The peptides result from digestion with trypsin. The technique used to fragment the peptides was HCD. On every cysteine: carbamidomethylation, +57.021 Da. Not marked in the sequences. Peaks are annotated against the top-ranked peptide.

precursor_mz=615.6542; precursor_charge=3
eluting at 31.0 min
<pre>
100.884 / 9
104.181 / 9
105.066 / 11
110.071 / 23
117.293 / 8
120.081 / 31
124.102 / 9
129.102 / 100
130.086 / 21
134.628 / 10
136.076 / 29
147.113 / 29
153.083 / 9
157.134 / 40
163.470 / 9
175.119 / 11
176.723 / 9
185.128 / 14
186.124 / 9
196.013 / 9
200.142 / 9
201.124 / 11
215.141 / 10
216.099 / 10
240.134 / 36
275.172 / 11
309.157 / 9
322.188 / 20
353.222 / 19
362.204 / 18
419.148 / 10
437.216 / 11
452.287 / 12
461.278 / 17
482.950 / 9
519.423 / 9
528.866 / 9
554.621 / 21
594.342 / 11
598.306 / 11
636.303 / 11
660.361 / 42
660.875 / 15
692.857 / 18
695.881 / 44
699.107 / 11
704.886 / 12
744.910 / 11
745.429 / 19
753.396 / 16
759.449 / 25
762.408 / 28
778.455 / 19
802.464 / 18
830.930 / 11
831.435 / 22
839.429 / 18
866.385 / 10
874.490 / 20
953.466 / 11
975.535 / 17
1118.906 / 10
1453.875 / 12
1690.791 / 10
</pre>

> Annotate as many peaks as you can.
y1 at 147.113; y2 at 275.172; y3 at 362.204; y4 at 461.278; y7 at 759.449; y13(2+) at 704.886; y15(2+) at 830.930; b2 at 185.128; b3 at 322.188; b4 at 437.216; b12(2+) at 636.303; b13(2+) at 692.857; y1-H2O at 129.102; y1-NH3 at 130.086; y13-H2O(2+) at 695.881; y14-H2O(2+) at 753.396; b9-H2O at 953.466; a2 at 157.134; imm. H at 110.071; imm. F at 120.081; y15(2+) M+1 at 831.435

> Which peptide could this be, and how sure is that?
ALHDTGKFTDGQLVSQK
Estimated probability: 99%
Competing matches: nothing close

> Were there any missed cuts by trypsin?
1 skipped, after K7.

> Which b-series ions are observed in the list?
b2, b3, b4, b12 and b13.